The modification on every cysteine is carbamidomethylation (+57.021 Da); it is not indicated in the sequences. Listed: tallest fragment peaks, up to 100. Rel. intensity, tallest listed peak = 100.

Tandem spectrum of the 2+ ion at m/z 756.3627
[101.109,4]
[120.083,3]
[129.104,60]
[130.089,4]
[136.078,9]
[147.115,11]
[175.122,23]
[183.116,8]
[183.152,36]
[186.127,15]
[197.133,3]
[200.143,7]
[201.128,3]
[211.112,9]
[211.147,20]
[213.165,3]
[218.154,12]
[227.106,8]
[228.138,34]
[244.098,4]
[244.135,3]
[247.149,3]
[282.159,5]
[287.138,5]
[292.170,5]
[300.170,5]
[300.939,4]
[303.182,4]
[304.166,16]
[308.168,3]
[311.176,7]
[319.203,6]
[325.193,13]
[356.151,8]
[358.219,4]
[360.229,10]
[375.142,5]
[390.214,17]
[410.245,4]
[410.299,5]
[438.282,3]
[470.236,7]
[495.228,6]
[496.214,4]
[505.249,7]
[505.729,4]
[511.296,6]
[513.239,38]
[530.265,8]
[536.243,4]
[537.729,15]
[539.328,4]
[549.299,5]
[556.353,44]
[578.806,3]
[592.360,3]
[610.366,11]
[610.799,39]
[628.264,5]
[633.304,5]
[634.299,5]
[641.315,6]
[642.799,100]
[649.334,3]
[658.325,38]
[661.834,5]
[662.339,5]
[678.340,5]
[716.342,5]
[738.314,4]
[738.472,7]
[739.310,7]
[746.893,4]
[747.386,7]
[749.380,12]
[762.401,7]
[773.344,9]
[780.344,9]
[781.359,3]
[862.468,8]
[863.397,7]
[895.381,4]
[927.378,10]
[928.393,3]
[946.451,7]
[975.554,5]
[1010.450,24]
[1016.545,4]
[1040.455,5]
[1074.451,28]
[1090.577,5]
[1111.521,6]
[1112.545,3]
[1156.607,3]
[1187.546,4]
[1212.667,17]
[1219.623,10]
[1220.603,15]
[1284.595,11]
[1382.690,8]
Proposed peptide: LNPIFM[Oxidation]M[Oxidation]QDSGAR
Reliability: 99%
Formula: C63H102N18O21S2
Calculated monoisotopic mass: 1510.6908 Da
Precursor mass error: +13.2 ppm
Backbone bonds with an ion: 10 of 12
Explained peaks: 120.083 immonium F; 175.122 y_1+; 200.143 a_2+; 211.112 b_2-NH3+; 228.138 b_2+; 303.182 y_3+; 308.168 b_3-NH3+; 325.193 b_3+; 358.219 int PIF; 390.214 y_4+; 438.282 b_4+; 505.249 y_5+; 505.729 y_9-CH4SO++; 537.729 y_9++; 610.799 y_11-CH4SO++; 633.304 y_6+; 642.799 y_11++; 716.342 y_7-CH4SO+; 780.344 y_7+; 927.378 y_8+; 1010.450 y_9-CH4SO+; 1074.451 y_9+; 1187.546 y_10+; 1284.595 y_11+
Probable co-eluting peptide: KYEDLLAETETAK/2 at m/z 755.90, with 147.115 y_1+; 218.154 y_2+; 292.170 b_2+; 319.203 y_3+; 536.243 b_4+; 549.299 y_5+; 678.340 y_6+; 749.380 y_7+; 862.468 y_8+; 975.554 y_9+; 1090.577 y_10+; 1219.623 y_11+; 1382.690 y_12+

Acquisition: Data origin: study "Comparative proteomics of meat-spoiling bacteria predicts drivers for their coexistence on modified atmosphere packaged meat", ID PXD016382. Recorded for this sample: material: bacterial cells; medium: meat simulation medium; time: exponential growth phase. The sample was digested using trypsin. For these measurements the instrument was Q Exactive HF-X and fragmentation was done by HCD.